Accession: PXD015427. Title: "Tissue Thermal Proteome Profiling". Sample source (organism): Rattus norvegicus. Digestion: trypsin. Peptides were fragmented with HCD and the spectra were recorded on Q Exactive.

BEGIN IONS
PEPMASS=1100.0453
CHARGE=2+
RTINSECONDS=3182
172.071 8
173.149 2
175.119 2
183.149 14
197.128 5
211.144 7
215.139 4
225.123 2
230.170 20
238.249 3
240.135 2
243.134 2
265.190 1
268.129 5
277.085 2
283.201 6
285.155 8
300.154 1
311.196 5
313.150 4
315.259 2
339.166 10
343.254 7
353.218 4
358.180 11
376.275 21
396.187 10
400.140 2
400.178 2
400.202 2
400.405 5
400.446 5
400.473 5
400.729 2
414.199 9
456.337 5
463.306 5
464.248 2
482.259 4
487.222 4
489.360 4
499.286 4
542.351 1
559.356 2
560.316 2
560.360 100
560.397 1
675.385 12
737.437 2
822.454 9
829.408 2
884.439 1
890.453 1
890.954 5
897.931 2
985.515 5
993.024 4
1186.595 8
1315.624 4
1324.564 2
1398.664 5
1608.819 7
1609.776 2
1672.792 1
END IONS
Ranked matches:
1. ELNGLPIM[Oxidation]ESNYFDPSK[TMT6plex]	strong
2. ELNGLP[Oxidation]IMESNYFDPSK[TMT6plex]	very weak
The peaks do not settle the modification site.
Modified residues: oxidation on M8 and a TMT 6/10/11-plex tag on K17 | Formula: C95[13C]4H152N21[15N]O32S | Calculated monoisotopic mass: 2198.0768 Da | Cleavages seen: 11 of 16 | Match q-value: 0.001 | Organism: Rattus norvegicus
Assignments, taking the likeliest candidate: 376.275 y1, 463.306 y2, 560.360 y3, 675.385 y4, 822.454 y5, 985.515 y6, 1186.595 y8, 1315.624 y9, 1672.792 y12, 243.134 b2, 414.199 b4, 542.351 y3-H2O, 1398.664 y10-CH4SO, 225.123 b2-H2O, 339.166 b3-H2O, 396.187 b4-H2O, 215.139 a2, 172.071 internal NG, 183.149 internal LP-CO, 211.144 internal LP, 277.085 internal M[Oxidation]E, 285.155 internal LNG, 358.180 internal PIM[Oxidation], 487.222 internal PIM[Oxidation]E, 230.170 tag ion